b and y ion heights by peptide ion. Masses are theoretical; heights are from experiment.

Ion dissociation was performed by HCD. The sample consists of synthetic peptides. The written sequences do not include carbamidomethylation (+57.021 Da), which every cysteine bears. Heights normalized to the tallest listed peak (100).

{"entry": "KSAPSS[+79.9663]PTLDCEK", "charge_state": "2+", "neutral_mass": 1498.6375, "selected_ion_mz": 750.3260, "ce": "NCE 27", "mass": [862.40, 1213.48, 607.24, 436.19, 287.17, 642.76, 551.21, 1064.47, 147.11, 1371.55, 949.44, 664.30, 216.13, 1284.52, 1353.54, 276.16, 1029.40, 638.25, 471.26], "i": [100, 51, 39, 38, 36, 32, 25, 22, 19, 16, 13, 12, 11, 10, 8, 7, 6, 5, 4], "label": ["y7", "y10", "y10^2+", "y3", "b3", "y11^2+", "y4", "b10", "y1", "y12", "b9", "y5", "b2", "y11", "b12", "y2", "y8", "b6", "b5"]}

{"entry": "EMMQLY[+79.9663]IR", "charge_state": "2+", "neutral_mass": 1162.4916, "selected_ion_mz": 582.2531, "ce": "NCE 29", "mass": [644.32, 903.42, 531.23, 261.09, 288.20, 452.21, 772.38, 175.12, 386.69, 392.13, 517.73, 520.19, 1034.46], "i": [100, 69, 66, 28, 18, 17, 16, 12, 8, 3, 3, 2, 2], "label": ["y4", "y6", "y3", "b2", "y2", "y6^2+", "y5", "y1", "y5^2+", "b3", "y7^2+", "b4", "y7"]}

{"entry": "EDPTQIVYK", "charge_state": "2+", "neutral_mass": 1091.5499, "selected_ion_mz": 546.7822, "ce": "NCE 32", "mass": [424.75, 310.18, 848.49, 751.43, 147.11, 409.24, 522.33, 650.39, 245.08, 482.26, 963.51], "i": [100, 25, 24, 20, 15, 15, 14, 13, 9, 1, 1], "label": ["y7^2+", "y2", "y7", "y6", "y1", "y3", "y4", "y5", "b2", "y8^2+", "y8"]}